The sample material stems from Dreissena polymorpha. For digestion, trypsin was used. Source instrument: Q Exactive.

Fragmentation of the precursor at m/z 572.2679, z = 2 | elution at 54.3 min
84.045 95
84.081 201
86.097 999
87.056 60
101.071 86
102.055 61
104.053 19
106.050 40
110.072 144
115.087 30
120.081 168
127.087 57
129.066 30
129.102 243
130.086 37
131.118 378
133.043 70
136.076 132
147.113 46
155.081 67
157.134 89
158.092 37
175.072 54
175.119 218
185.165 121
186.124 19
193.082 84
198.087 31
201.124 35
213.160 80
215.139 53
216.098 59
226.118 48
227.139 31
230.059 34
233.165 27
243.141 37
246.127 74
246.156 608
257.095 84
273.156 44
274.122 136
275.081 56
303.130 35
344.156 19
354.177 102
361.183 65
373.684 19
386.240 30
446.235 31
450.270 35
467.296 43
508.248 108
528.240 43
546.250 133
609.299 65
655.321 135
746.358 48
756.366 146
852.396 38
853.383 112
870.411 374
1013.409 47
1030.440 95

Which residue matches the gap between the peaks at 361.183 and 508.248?
They sit 147.065 apart, and that matches phenylalanine (F) (residue mass 147.068).

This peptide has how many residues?
Number of residues: 9.

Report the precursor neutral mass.
Multiplying (m/z − 1.00728) by 2 gives a neutral mass of 1142.521 Da.

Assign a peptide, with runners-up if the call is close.
LC[Carbamidomethyl]NTFFDAR (prob. 99%)

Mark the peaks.
86.10 [immonium L/I] | 87.06 [immonium N] | 120.08 [immonium F] | 133.04 [immonium C(cam)] | 158.09 [y1-NH3] | 175.12 [y1] | 198.09 [int. NT-H2O] | 216.10 [int. NT] | 246.13 [a2] | 246.16 [y2] | 274.12 [b2] | 275.08 [int. C[Carbamidomethyl]N] | 344.16 [y3-NH3] | 361.18 [y3] | 508.25 [y4] | 655.32 [y5] | 756.37 [y6] | 852.40 [y7-H2O] | 853.38 [y7-NH3] | 870.41 [y7] | 1013.41 [y8-NH3] | 1030.44 [y8]